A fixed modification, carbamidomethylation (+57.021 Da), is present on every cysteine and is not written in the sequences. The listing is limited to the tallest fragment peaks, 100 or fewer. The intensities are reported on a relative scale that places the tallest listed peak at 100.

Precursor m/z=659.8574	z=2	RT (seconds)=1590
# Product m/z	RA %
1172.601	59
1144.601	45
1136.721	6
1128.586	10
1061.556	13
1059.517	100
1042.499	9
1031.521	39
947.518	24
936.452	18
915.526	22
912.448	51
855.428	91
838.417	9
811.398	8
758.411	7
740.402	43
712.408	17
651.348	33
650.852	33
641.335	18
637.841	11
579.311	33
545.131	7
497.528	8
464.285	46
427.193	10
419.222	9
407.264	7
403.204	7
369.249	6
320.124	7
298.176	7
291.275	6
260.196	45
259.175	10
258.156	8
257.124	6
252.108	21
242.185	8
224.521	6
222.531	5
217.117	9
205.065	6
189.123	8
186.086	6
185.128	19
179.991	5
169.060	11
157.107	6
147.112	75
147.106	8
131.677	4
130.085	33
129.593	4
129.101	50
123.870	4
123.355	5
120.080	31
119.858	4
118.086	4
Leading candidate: RTPQGTVN[Deamidated]GFIK (confidence 0.99)
Modifications: deamidation on N8; Chemical formula: C58H95N17O18; Calculated mass: 1317.7041 Da; Backbone bonds with an ion: 7 of 11; Source protein: MscS Mechanosensitive ion channel (Fjoh_3200, A5FF02); Protein positions: 51-62; Species: Flavobacterium johnsoniae; Observed mass: 1317.700 Da; Order not fixed by the main ion series: R1-T2, P3-T6
Peak identities: 120.08 [imm(F)] | 129.10 [y1-H2O] | 130.09 [y1-NH3] | 147.11 [y1] | 186.09 [QG internal] | 242.19 [y2-H2O] | 258.16 [b2] | 260.20 [y2] | 320.12 [N[Deamidated]GF internal] | 407.26 [y3] | 464.29 [y4] | 579.31 [y5] | 641.34 [b6] | 650.85 [parent-H2O 2+] | 651.35 [parent-NH3 2+] | 712.41 [a7] | 740.40 [b7] | 855.43 [b8] | 912.45 [b9] | 1031.52 [a10] | 1042.50 [b10-NH3] | 1059.52 [b10] | 1061.56 [y10] | 1144.60 [y11-H2O] | 1172.60 [b11]

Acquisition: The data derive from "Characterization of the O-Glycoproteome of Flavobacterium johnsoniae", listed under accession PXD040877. The sample comes from Flavobacterium johnsoniae UW101. The sample: strain: UW101; extract: SDS-PAGE gel bands, trypsin digest. Peptides were produced with trypsin as the protease. What were the spectra measured on? Orbitrap Fusion Lumos.